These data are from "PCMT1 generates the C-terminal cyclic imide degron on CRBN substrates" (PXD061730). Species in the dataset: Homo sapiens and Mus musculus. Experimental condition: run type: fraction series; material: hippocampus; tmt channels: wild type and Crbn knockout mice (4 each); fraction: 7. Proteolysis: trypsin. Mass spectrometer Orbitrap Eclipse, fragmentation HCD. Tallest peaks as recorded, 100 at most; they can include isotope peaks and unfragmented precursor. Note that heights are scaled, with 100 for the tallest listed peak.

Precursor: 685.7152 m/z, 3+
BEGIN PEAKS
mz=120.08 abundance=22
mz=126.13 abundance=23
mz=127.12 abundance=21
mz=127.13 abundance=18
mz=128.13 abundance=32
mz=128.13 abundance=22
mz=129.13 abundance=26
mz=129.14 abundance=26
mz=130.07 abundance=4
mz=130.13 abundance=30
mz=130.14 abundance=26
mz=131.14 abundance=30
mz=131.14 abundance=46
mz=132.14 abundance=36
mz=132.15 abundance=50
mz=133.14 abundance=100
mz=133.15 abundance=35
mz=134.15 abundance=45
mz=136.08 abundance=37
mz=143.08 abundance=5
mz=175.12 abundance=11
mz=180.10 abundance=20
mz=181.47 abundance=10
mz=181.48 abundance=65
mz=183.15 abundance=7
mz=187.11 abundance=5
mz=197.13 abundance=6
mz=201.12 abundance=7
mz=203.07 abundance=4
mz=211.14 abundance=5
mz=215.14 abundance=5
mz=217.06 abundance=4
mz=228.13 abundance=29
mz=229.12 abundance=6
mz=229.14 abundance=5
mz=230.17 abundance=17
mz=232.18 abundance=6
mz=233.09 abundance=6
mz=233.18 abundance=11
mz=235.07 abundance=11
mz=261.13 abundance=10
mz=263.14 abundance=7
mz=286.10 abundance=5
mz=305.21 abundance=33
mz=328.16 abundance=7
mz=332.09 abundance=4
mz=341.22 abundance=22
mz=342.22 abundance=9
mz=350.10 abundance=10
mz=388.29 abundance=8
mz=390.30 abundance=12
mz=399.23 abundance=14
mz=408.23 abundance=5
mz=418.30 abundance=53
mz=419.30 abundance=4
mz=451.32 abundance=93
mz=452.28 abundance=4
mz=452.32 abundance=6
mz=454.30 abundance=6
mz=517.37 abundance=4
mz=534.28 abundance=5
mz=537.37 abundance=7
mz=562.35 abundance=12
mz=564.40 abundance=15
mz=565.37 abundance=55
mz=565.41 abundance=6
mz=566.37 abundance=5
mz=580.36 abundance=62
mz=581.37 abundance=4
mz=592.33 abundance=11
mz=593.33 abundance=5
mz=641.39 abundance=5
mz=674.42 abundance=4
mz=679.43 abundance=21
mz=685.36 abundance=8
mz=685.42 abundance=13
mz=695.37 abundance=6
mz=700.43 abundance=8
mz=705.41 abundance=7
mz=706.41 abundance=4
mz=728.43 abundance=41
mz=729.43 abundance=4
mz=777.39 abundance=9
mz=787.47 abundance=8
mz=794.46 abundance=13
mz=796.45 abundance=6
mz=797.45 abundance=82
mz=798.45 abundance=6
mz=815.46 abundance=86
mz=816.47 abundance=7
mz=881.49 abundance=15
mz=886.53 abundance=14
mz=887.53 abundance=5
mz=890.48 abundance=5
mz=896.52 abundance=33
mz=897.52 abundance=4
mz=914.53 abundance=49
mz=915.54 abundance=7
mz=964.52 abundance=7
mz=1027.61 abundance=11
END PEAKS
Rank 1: [TMTpro]-LFYSVLM[Oxidation]SDVEK[TMTpro]
Match probability: 99%
Modifications: a TMTpro tag on the N-terminus, oxidation on M7 and a TMTpro tag on K12
Theoretical neutral mass: 2054.1255 Da
Bonds covered: 11 of 11
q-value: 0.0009
Protein: NADP-dependent malic enzyme (Me1, P06801)
Protein positions: 85-96
Taxon: Mus musculus
Neutral mass: 2054.124 Da
Order not fixed by the main ion series: none
Peak assignments: [(133.14, "tag reporter"), (451.32, "y1"), (815.46, "b4"), (797.45, "b4-H2O"), (580.36, "y2"), (565.37, "b2"), (418.30, "b1"), (132.15, "tag reporter"), (914.53, "b5"), (131.14, "tag reporter"), (134.15, "tag reporter"), (728.43, "b3"), (136.08, "imm. Y"), (132.14, "tag reporter"), (133.15, "tag reporter"), (305.21, "intact tag"), (896.52, "b5-H2O"), (128.13, "tag reporter"), (130.13, "tag reporter"), (131.14, "tag reporter"), (129.14, "tag reporter"), (129.13, "tag reporter"), (130.14, "tag reporter"), (126.13, "tag reporter"), (128.13, "tag reporter"), (120.08, "imm. F"), (127.12, "tag reporter"), (679.43, "y3"), (127.13, "tag reporter"), (881.49, "y5"), (886.53, "a5"), (794.46, "y4"), (390.30, "a1"), (562.35, "y2-H2O"), (1027.61, "b6"), (235.07, "internal M[Oxidation]S"), (261.13, "internal LM[Oxidation]"), (350.10, "internal M[Oxidation]SD"), (700.43, "a3"), (787.47, "a4"), (915.54, "b5 M+1"), (201.12, "internal VE-CO"), (816.47, "b4 M+1"), (537.37, "a2"), (964.52, "y6-CH4SO"), (798.45, "b4-H2O M+1"), (452.32, "y1 M+1"), (229.12, "internal VE"), (187.11, "internal SV"), (566.37, "b2 M+1"), (887.53, "a5 M+1"), (217.06, "internal M[Oxidation]S-H2O"), (203.07, "internal SD"), (419.30, "b1 M+1"), (332.09, "internal M[Oxidation]SD-H2O"), (897.52, "b5-H2O M+1"), (729.43, "b3 M+1"), (581.37, "y2 M+1")]